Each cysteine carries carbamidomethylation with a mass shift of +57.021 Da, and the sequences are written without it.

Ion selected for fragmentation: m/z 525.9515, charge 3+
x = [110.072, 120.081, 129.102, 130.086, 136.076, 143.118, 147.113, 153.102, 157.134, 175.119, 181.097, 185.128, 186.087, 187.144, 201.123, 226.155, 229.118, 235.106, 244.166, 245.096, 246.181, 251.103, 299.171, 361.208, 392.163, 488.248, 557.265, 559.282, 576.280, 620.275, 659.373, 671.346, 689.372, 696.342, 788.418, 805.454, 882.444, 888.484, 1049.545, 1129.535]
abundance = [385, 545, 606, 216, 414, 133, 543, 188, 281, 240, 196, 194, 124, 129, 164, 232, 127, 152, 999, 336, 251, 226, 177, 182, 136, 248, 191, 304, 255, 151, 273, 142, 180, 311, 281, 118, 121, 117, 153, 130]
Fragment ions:
y1 +K 147.113
y2 +V 246.181
y3 +D 361.208
y6 +ANI 659.373
b4 576.280
y1-H2O 129.102
y1-NH3 130.086
b5-H2O 671.346
p²⁺ 788.418
internal-ANI 299.171
Best match: KW[+31.9898]QTLVEANIDVK - 85%
Share of listed intensity explained: 29%
Backbone bonds with an ion: 5 of 12
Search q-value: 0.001
Taxon: Spodoptera frugiperda
Observed mass: 1574.833 Da
Residues the ladder does not order: K1-T4, L5-E7, A8-I10

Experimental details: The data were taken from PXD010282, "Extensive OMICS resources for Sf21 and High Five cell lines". Species in the dataset: Spodoptera frugiperda and Trichoplusia ni. Conditions of this sample: strain: Sf21; material: cells; extract: tryptic peptides, high pH reversed-phase prefractionated; method: MaxQuant Andromeda peak list, HCD FTMS. Digestion: trypsin. Peaks come from MaxQuant's processed lists, in which most multiply charged fragments are given as 1+.